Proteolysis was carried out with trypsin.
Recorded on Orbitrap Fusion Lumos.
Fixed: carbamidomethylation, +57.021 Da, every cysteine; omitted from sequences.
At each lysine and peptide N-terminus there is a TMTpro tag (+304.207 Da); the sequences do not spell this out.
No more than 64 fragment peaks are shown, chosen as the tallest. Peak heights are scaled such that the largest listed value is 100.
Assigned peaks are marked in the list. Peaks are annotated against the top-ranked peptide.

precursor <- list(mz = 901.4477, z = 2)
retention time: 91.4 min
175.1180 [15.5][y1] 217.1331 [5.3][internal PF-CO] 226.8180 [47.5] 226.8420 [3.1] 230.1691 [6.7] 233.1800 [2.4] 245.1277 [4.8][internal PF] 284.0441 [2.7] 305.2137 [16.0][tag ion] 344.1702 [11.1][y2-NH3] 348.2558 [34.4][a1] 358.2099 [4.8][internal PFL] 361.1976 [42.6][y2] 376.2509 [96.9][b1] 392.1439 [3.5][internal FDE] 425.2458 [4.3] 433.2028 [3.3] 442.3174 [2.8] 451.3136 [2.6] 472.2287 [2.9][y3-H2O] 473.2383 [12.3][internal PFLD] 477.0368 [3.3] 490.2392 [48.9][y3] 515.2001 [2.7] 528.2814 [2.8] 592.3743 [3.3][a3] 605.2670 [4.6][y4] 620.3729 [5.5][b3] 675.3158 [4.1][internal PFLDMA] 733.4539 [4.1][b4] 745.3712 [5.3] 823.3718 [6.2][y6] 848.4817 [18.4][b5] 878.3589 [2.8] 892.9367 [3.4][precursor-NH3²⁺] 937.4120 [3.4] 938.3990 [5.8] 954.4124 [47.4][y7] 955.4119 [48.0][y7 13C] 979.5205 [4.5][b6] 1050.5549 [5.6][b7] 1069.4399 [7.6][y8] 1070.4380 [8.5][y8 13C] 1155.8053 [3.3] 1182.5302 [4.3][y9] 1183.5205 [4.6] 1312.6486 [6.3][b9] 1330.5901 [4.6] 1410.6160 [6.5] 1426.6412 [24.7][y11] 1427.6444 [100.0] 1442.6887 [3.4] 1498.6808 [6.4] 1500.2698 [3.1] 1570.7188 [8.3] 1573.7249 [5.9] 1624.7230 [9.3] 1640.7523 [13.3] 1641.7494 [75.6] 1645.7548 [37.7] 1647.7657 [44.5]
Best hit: APFLDMAFDEWR
Assignment confidence: confident
PTMs: only the fixed ones
Formula: C78[13C]7H121N17[15N]2O22S
Monoisotopic mass: 1800.8830 Da
Intensity explained: 54%
Bond coverage: 10 of 11
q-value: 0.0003
Order not shown by the fragments: P2-F3